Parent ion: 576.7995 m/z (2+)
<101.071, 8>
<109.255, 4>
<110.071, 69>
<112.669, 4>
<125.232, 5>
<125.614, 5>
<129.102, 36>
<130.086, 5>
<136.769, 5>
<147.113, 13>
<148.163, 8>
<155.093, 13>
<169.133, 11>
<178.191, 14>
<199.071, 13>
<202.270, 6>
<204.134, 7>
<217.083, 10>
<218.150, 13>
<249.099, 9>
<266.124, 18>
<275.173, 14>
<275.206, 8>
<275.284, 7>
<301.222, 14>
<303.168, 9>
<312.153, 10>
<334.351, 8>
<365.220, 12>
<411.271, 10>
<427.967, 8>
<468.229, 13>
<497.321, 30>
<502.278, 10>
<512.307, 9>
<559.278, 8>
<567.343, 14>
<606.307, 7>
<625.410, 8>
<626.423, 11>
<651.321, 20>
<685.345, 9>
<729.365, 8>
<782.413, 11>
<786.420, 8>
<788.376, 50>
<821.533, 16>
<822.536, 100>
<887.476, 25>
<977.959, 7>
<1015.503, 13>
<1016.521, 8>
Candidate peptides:
1. HQNSALHFAK (very high, 99%)
Modifications: none
Elemental formula: C51H77N17O14
Error: +0.7 ppm
Matched intensity: 40%
Bond coverage: 5 of 9
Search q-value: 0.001
Measured neutral mass: 1151.584 Da
Stretches of unproven order: H1-Q2, N3-L6
Assigned peaks: 110.071 [imm(H)] | 788.376 [b7] | 129.102 [y1-18] | 887.476 [y8] | 651.321 [b6] | 266.124 [b2] | 218.150 [y2] | 147.113 [y1] | 468.229 [b8^2] | 365.220 [y3] | 502.278 [y4] | 249.099 [b2-17] | 101.071 [imm(Q)] | 130.086 [y1-17]

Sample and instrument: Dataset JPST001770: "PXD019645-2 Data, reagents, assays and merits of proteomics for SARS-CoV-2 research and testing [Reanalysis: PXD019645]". Proteolytic enzyme: trypsin. Measured on Orbitrap Fusion Lumos.